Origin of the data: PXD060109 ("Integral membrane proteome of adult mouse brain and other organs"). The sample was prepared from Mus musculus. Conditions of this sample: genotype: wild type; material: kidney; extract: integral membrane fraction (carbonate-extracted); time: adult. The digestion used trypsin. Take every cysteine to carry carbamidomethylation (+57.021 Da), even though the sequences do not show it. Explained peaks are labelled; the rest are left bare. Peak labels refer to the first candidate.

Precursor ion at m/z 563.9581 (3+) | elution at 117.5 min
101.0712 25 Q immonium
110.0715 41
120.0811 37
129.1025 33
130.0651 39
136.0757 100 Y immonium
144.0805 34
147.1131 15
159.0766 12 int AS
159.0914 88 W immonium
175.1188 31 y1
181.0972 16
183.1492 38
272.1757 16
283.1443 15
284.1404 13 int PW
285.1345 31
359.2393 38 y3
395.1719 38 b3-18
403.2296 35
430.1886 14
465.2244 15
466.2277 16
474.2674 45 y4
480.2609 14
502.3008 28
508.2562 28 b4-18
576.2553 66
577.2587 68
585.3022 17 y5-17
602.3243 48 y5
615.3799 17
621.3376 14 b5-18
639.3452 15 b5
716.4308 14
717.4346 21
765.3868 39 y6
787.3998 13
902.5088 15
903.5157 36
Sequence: EPWLLASQYQDAIR
How sure: strong
Calculated mass: 1688.8522 Da
Mass error: +0.1 ppm
Explained intensity: 45%
Backbone bonds with an ion: 6 of 13
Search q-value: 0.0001
From protein: Neutral alpha-glucosidase AB (Ganab, Q8BHN3)
Residues: 685-698
Probably co-isolated: HFYQPIWTLVGAGAK/3 at m/z 563.30, with y1 147.1131, b2 285.1345, y5 403.2296, y6 502.3008, b4 576.2553, y7 615.3799, y8 716.4308, y9 902.5088